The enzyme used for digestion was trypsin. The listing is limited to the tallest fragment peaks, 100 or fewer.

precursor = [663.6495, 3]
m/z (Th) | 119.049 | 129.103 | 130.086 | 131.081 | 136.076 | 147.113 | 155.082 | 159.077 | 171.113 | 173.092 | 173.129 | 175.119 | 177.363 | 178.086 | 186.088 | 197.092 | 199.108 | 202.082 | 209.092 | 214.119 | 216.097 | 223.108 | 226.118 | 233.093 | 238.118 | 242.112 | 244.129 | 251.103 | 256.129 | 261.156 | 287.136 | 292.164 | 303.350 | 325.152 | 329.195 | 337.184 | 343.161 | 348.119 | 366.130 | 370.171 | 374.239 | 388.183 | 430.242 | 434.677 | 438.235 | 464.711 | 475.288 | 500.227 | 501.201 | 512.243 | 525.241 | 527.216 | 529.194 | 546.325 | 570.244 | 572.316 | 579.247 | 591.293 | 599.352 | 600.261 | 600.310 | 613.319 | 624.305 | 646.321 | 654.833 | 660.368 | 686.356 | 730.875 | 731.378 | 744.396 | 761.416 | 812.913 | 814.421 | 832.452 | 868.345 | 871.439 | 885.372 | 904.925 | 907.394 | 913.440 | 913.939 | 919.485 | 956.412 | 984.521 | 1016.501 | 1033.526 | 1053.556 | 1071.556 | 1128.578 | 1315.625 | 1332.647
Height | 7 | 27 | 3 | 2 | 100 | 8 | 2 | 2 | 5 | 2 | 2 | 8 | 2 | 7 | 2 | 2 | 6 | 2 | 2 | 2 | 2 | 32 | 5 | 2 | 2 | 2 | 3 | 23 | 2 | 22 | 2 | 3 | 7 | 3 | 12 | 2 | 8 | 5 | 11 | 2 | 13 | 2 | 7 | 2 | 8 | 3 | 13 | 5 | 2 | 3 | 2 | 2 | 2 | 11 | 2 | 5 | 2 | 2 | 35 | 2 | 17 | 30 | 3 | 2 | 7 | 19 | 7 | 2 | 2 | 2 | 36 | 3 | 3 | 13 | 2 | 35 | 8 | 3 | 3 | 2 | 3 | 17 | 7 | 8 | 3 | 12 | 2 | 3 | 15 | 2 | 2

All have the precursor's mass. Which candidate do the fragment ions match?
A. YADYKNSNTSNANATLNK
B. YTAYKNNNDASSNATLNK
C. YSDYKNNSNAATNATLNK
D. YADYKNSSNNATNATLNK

C, i.e. YSDYKNNSNAATNATLNK. The b and y ion matches total 10 for A, 8 for B, 17 for C and 11 for D.

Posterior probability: 99%
Matched peaks: 136.076 [imm Y], 761.416 [y7], 223.108 [a2], 129.103 [y1-H2O], 251.103 [b2], 261.156 [y2], 660.368 [y6], 832.452 [y8], 475.288 [y4], 374.239 [y3], 546.325 [y5], 366.130 [b3], 147.113 [y1], 885.372 [b7], 348.119 [b3-H2O], 292.164 [internal-YK], 913.939 [y17++ isotope], 130.086 [y1-NH3], 904.925 [y17-NH3++], 244.129 [y2-NH3], 202.082 [internal-NS], 287.136 [internal-ATN], 731.378 [y14++ isotope], 913.440 [y17++], 744.396 [y7-NH3], 501.201 [a4], 434.677 [b7-NH3++], 868.345 [b7-NH3], 388.183 [internal-TNAT], 233.093 [b2-H2O], 579.247 [b10++], 216.097 [internal-TN], 131.081 [y2++], 1332.647 [y13], 730.875 [y14++], 173.092 [internal-AT], 570.244 [b10-H2O++], 1315.625 [y13-NH3], 529.194 [b4], 186.088 [internal-NA], 155.082 [internal-AT-H2O]